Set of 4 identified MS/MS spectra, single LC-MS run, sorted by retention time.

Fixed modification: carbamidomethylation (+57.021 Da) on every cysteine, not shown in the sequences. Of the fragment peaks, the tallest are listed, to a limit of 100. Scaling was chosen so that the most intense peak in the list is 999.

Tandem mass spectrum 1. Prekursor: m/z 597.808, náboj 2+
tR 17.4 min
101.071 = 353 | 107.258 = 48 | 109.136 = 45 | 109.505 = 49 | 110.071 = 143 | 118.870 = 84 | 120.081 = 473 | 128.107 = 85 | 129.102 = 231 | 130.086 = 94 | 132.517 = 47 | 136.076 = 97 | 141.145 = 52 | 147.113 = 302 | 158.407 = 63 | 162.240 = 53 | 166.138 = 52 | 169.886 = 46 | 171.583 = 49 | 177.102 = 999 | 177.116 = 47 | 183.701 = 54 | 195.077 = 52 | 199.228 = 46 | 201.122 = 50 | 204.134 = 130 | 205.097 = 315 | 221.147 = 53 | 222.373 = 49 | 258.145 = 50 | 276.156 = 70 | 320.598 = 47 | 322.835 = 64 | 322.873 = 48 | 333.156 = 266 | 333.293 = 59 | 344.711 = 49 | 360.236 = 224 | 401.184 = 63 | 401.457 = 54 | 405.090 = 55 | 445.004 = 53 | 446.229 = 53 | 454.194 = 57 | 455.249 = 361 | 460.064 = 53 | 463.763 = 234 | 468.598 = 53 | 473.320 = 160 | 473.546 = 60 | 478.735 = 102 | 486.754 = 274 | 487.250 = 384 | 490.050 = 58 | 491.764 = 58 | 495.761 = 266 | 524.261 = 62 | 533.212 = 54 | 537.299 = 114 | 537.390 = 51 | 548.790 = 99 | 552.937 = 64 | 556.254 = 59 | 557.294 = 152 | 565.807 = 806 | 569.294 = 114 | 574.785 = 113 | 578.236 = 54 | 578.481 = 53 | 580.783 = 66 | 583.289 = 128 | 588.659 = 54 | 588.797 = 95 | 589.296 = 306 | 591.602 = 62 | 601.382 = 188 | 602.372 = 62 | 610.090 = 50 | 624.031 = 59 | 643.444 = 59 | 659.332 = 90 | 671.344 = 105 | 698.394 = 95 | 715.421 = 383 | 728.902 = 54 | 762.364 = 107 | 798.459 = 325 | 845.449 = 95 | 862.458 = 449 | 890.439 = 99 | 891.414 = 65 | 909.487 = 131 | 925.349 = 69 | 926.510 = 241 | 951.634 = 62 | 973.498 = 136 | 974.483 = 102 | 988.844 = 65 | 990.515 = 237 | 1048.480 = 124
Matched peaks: 101.071 is immonium Q, 120.081 is immonium F, 129.102 is y1-H2O, 130.086 is y1-NH3, 147.113 is y1, 177.102 is a2, 204.134 is y2, 205.097 is b2, 333.156 is b3, 360.236 is y3, 463.763 is y8-CH4SO++, 473.320 is y4, 487.250 is y8-NH3++, 495.761 is y8++, 537.299 is y9-CH4SO++, 565.807 is precursor-CH4SO++, 569.294 is y9++, 588.797 is precursor-H2O++, 589.296 is precursor-NH3++, 601.382 is y5, 698.394 is y6-NH3, 715.421 is y6, 798.459 is y7-CH4SO, 862.458 is y7, 990.515 is y8
Candidate sequences:
1. GFQM(ox)NQLRGK [0.99]
Protein: Serotransferrin (TF, P02787)

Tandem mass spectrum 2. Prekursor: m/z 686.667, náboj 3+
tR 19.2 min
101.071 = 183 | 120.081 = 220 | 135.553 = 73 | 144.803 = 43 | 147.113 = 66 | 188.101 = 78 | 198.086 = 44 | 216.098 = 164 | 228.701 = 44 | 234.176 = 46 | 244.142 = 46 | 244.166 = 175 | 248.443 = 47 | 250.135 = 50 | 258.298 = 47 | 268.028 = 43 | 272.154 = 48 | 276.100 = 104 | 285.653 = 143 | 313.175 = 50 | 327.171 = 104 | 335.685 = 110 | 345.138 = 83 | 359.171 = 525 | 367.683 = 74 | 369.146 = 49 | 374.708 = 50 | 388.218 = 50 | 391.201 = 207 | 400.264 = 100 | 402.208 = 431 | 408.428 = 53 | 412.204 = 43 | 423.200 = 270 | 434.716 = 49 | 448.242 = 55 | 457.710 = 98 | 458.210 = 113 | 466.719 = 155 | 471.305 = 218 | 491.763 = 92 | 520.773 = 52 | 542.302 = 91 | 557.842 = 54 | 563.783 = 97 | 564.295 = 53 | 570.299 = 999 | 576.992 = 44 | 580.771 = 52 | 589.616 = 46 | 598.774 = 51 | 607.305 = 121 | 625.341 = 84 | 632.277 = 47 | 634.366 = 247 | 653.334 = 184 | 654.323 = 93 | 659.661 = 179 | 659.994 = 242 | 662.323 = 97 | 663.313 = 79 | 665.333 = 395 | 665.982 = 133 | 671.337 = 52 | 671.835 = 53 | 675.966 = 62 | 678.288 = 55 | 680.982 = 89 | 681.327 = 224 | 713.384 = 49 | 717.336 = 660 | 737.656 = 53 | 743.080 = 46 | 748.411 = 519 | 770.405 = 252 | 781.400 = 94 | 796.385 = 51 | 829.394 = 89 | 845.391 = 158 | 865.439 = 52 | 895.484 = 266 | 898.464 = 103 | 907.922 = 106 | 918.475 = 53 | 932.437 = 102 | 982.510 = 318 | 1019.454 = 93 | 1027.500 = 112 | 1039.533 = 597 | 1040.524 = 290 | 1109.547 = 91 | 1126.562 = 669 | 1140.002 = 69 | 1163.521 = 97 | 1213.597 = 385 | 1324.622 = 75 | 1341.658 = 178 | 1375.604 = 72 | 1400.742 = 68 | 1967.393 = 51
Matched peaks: 101.071 is immonium Q, 120.081 is immonium F, 147.113 is y1, 198.086 is internal QS-H2O, 216.098 is internal QS, 244.142 is b2, 244.166 is y2, 250.135 is b5++, 276.100 is internal M(ox)Q, 285.653 is b6++, 359.171 is b7++, 374.708 is y6++, 400.264 is y3, 402.208 is b4, 423.200 is b8++, 448.242 is y7++, 457.710 is b9-H2O++, 458.210 is b9-NH3++, 466.719 is b9++, 471.305 is y4, 491.763 is y8++, 542.302 is a6, 563.783 is y10++, 570.299 is b6, 607.305 is y11++, 634.366 is y5, 653.334 is b7-CH4SO, 662.323 is y12-H2O++, 665.333 is precursor-CH4SO+++, 671.337 is y12++, 671.835 is y12++ isotope, 680.982 is precursor-NH3+++, 717.336 is b7, 748.411 is y6, 781.400 is b8-CH4SO, 845.391 is b8, 895.484 is y7, 907.922 is b17++, 932.437 is b9, 982.510 is y8, 1019.454 is b10, 1039.533 is y9, 1109.547 is y10-NH3, 1126.562 is y10, 1163.521 is b12, 1213.597 is y11, 1324.622 is y12-NH3, 1341.658 is y12
Candidate sequences:
1. SRSAPAM(ox)QSSGSFNYARPK [0.99]
Protein: Palladin (PALLD, Q8WX93)

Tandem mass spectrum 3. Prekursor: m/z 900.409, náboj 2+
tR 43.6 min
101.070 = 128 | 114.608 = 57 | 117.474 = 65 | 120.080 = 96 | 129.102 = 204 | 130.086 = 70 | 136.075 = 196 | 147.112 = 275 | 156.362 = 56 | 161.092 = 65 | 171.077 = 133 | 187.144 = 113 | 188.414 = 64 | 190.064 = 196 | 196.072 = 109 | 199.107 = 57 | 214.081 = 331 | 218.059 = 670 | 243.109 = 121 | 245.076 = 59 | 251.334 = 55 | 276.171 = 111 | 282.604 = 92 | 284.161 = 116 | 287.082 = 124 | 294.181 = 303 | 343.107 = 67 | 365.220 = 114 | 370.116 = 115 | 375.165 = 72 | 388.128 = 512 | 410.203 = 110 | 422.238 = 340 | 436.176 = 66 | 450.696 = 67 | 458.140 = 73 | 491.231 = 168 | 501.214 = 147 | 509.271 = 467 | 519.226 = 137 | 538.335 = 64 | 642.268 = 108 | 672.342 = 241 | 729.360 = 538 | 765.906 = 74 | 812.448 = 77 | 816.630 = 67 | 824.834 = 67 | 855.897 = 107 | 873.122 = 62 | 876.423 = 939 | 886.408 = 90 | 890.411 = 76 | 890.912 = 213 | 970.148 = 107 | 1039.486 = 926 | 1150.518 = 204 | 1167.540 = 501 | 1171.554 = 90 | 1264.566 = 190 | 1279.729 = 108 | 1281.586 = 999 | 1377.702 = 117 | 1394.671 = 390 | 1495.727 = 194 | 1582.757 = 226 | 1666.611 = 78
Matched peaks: 101.070 is immonium Q, 120.080 is immonium F, 129.102 is y1-H2O, 130.086 is y1-NH3, 136.075 is immonium Y, 147.112 is y1, 190.064 is a2, 218.059 is b2, 243.109 is internal NQ, 276.171 is y2-H2O, 287.082 is b3-H2O, 294.181 is y2, 365.220 is y3, 388.128 is b4-H2O, 422.238 is y4, 491.231 is a5, 501.214 is b5-H2O, 509.271 is y5, 519.226 is b5, 672.342 is y6, 729.360 is y7, 876.423 is y8, 1039.486 is y9, 1150.518 is y10-NH3, 1167.540 is y10, 1264.566 is y11-NH3, 1281.586 is y11, 1394.671 is y12, 1495.727 is y13, 1582.757 is y14
Candidate sequences:
1. GCSTLNQYFGYSGAFK [0.99]
Protein: Serotransferrin (TF, P02787)

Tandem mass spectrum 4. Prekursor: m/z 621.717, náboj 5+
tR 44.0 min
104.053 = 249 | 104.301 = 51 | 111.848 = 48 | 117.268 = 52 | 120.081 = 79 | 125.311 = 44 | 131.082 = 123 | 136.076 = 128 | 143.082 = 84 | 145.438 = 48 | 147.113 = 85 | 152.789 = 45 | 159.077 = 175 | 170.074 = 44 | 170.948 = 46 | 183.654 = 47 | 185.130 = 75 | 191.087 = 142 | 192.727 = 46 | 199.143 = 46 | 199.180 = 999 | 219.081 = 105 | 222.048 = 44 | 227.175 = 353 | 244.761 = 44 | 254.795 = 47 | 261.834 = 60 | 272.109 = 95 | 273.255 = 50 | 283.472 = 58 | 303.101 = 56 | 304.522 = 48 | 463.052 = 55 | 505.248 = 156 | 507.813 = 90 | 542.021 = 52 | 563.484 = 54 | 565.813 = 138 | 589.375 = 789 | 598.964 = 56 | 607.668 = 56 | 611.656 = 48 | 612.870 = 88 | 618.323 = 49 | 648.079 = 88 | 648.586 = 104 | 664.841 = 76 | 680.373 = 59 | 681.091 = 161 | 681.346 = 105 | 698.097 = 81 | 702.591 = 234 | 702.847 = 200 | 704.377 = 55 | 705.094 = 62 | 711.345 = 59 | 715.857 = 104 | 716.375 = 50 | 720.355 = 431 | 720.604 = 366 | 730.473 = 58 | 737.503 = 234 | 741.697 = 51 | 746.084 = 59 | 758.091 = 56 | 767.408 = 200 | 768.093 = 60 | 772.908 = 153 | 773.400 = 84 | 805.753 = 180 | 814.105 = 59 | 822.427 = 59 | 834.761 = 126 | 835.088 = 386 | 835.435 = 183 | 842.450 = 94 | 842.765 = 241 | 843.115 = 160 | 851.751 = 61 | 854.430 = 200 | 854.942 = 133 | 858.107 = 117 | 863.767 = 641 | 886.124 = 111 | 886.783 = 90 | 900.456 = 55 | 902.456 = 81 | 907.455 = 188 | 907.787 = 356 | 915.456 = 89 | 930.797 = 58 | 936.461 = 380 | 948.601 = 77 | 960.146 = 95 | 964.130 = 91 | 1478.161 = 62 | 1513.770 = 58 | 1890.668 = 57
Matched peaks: 104.053 is immonium M, 136.076 is immonium Y, 199.180 is a2, 227.175 is b2, 565.813 is y9++, 618.323 is precursor-NH3^5, 767.408 is y19+++, 772.908 is y13++, 805.753 is y20+++, 834.761 is y21+++, 854.430 is y14++, 863.767 is y22+++, 907.455 is y23+++, 907.787 is y23+++ isotope, 936.461 is y24+++, 960.146 is y25+++
Candidate sequences:
1. LIASMSSDSLRHVYGELDVQIQRRPSM(ox) [0.90]
Protein: Coagulation factor XIII A chain (F13A1, P00488)

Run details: This one is from Homo sapiens. Spectra were acquired by HCD fragmentation.